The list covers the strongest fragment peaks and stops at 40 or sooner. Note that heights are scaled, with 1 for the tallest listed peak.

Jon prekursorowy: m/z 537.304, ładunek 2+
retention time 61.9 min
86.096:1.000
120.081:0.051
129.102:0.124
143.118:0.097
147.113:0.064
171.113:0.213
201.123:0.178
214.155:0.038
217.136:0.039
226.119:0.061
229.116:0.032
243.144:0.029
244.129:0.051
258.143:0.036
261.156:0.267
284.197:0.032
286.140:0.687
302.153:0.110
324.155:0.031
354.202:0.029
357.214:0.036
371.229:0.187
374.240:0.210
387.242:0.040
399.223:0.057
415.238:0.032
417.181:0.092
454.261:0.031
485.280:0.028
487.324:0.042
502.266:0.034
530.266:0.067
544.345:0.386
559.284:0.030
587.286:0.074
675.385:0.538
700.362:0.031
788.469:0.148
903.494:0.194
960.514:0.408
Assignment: LGDIMGLLNK (0.99)
Formula: C47H84N12O14S | Intensity explained: 93% | Cleavages seen: 9 of 9 | Residues the ladder does not order: none
Interpreted peaks: 147.113 y1 | 261.156 y2 | 374.240 y3 | 487.324 y4 | 544.345 y5 | 675.385 y6 | 788.469 y7 | 903.494 y8 | 960.514 y9 | 171.113 b2 | 286.140 b3 | 399.223 b4 | 530.266 b5 | 587.286 b6 | 129.102 y1-H2O | 243.144 y2-H2O | 244.129 y2-NH3 | 357.214 y3-NH3 | 143.118 a2 | 258.143 a3 | 371.229 a4 | 502.266 a5 | 201.123 int(DI-CO) | 229.116 int(DI) | 284.197 int(GLL) | 302.153 int(IMG) | 415.238 int(IMGL) | 417.181 int(GDIM) | 86.096 imm L/I

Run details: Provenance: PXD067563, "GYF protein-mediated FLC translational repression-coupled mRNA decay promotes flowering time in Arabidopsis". Organism: Arabidopsis thaliana. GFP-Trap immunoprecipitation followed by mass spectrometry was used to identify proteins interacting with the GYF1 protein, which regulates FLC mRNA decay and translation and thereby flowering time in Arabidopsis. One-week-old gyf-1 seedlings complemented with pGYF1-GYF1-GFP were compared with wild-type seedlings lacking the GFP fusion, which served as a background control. Sample conditions: material: seedlings; time: 1 week old; genotype: wild type; treatment: GFP-Trap pull-down; extract: GFP-Trap immunoprecipitate, on-bead digest. Peptides were generated by digestion with trypsin. Tandem mass spectra were obtained on Orbitrap Eclipse by means of HCD fragmentation.